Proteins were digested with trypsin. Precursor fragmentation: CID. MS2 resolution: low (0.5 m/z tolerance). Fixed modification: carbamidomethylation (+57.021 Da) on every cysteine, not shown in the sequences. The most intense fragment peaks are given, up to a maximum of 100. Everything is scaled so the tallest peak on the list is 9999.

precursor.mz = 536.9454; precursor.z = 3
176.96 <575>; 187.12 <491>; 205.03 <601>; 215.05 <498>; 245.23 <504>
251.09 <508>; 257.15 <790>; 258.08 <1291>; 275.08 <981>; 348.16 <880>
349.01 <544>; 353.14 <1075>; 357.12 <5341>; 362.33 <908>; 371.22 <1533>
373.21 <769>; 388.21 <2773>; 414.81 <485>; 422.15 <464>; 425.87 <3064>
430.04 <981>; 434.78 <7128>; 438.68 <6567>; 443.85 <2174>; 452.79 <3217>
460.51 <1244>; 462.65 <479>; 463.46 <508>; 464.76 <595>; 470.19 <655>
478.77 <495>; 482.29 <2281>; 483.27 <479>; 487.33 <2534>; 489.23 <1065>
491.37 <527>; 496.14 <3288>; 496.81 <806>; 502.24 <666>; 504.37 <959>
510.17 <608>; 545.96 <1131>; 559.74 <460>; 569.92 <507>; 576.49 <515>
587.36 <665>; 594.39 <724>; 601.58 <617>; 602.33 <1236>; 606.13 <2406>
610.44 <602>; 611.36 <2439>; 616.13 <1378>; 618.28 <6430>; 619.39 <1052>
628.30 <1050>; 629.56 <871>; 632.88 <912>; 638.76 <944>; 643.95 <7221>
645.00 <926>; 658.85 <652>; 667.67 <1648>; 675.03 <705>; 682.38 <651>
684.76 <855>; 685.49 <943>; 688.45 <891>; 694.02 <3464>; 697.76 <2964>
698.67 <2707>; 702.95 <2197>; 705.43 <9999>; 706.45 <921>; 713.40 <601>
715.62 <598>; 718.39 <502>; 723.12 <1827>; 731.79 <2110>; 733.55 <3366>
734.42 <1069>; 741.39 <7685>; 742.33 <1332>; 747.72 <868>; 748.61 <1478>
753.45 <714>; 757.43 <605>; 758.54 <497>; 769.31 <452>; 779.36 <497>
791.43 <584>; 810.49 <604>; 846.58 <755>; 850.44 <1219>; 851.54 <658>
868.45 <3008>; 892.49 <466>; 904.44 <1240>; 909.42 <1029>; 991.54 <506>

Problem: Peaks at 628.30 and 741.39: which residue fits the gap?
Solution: The spacing of 113.09 matches leucine or isoleucine (L/I), whose residue mass is 113.08.

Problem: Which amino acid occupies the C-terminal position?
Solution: The residue is lysine (K).

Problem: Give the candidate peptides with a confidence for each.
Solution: GFQHTGIYSVMIQK (confidence 99%)

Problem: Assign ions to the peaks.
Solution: 275.08 y2; 388.21 y3; 618.28 y5; 705.43 y6; 868.45 y7; 434.78 y7(2+); 491.37 y8(2+); 638.76 y11(2+); 702.95 y12(2+); 205.03 b2; 470.19 b4; 628.30 b6; 741.39 b7; 904.44 b8; 452.79 b8(2+); 991.54 b9; 496.14 b9(2+); 545.96 b10(2+); 611.36 b11(2+); 731.79 b13(2+); 257.15 y2-18; 502.24 y4-17; 850.44 y7-18; 187.12 b2-18; 362.33 b7-18(2+); 443.85 b8-18(2+); 487.33 b9-18(2+); 602.33 b11-18(2+); 371.22 b7(2+) or y3-17; 619.39 y5 13C; 706.45 y6 13C; 742.33 b7 13C; 851.54 y7-18 13C